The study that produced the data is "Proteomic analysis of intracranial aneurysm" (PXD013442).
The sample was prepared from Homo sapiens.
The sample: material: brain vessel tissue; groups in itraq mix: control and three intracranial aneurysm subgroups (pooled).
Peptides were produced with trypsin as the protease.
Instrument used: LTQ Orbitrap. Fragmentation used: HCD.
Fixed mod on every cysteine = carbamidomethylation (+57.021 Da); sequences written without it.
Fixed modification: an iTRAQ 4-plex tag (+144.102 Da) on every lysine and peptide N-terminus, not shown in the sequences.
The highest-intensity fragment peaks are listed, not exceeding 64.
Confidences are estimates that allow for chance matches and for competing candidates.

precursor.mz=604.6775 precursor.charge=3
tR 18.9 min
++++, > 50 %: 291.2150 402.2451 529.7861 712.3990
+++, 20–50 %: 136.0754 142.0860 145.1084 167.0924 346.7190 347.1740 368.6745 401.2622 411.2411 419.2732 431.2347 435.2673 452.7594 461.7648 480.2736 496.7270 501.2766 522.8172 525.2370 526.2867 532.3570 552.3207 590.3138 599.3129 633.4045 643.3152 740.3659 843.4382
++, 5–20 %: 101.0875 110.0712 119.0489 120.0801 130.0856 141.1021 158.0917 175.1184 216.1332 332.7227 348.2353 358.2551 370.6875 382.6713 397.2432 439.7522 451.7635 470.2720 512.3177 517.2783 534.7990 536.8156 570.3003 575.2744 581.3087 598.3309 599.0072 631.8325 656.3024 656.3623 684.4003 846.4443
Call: KFQETEQTIQK
Est. probability: 99%
Other possibilities: none
Modified residues: only the fixed ones
Matched intensity: 36%
Cleavages seen: 8 of 10
Precursor neutral mass: 1811.011 Da
Residues the ladder does not order: K1-Q3
Peaks accounted for:
402.2451 y2-NH3+
291.2150 y1+
532.3570 y3+
452.7594 b5-H2O++
633.4045 y4+
411.2411 b4++
145.1084 intact tag
401.2622 y2-H2O+
461.7648 b5++
346.7190 b3++
526.2867 b6++
419.2732 y2+
590.3138 b7++
631.8325 b8-H2O++
599.0072 parent-NH3+++
517.2783 b6-H2O++
120.0801 F immonium
581.3087 b7-H2O++